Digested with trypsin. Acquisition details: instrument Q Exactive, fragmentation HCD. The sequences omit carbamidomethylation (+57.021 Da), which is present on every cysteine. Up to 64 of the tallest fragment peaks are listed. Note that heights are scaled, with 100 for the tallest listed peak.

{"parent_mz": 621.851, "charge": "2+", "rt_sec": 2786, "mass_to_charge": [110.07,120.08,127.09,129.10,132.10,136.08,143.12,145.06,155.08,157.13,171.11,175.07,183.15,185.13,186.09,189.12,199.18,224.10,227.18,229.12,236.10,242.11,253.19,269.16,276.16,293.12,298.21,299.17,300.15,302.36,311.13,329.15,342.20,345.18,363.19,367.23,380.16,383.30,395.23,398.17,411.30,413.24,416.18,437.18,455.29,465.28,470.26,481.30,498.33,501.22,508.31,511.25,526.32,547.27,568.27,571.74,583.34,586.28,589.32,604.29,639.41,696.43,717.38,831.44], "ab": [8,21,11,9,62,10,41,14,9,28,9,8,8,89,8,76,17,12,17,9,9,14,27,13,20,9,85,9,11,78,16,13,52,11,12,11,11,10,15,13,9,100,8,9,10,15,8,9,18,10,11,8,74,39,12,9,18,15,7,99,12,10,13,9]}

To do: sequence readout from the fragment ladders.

The uncharged mass of the precursor at m/z 621.851 (2+) is 1241.687 Da.

y ions in order from the C-terminus, measured from water plus a proton (19.018):
y1 132.10: +113.08 = L/I
y2 189.12: +57.02 = G
y3 276.16: +87.04 = S
y4 363.19: +87.03 = S
y6 547.27: +184.08 = a gap that could be P + S
y7 604.29: +57.02 = G
y8 717.38: +113.09 = L/I
How far from the last y ion to MH+? 525.31 = an open gap

Start at 1.007 (a proton) and follow the b series from the N-terminus:
b2 185.13: +184.12 = a gap that could be A + L/I
b3 298.21: +113.08 = L/I
b4 411.30: +113.09 = L/I
b5 526.32: +115.02 = D
b6 639.41: +113.09 = L/I
b7 696.43: +57.02 = G

Reading, N- to C-terminus: {184.12}LLDLG{184.08}SSGL (unresolved stretches are given as masses). L = Leu or Ile.

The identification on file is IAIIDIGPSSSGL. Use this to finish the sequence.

IA accounts for the 184.12 gap (calc. 184.121).
PS accounts for the 184.08 gap (calc. 184.085).
Its calculated mass is 1241.687 Da, and the precursor gives 1241.687.

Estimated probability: 0.99
Ion assignments:
| m/z | ion |
|---|---|
| 127.09 | int(GP-CO) |
| 132.10 | y1 |
| 145.06 | int(SG) |
| 155.08 | int(GP) |
| 157.13 | a2 |
| 171.11 | y2-H2O |
| 175.07 | int(SS) |
| 185.13 | b2 |
| 189.12 | y2 |
| 199.18 | int(II-CO) |
| 224.10 | int(GPS-H2O) |
| 227.18 | int(II) |
| 229.12 | int(ID) |
| 242.11 | int(GPS) |
| 276.16 | y3 |
| 298.21 | b3 |
| 329.15 | int(GPSS) |
| 342.20 | int(IID) |
| 345.18 | y4-H2O |
| 363.19 | y4 |
| 383.30 | a4 |
| 411.30 | b4 |
| 413.24 | int(AIID) |
| 416.18 | int(PSSSG) |
| 455.29 | int(IIDI) |
| 498.33 | a5 |
| 508.31 | b5-H2O |
| 526.32 | b5 |
| 547.27 | y6 |
| 586.28 | y7-H2O |
| 604.29 | y7 |
| 639.41 | b6 |
| 696.43 | b7 |
| 717.38 | y8 |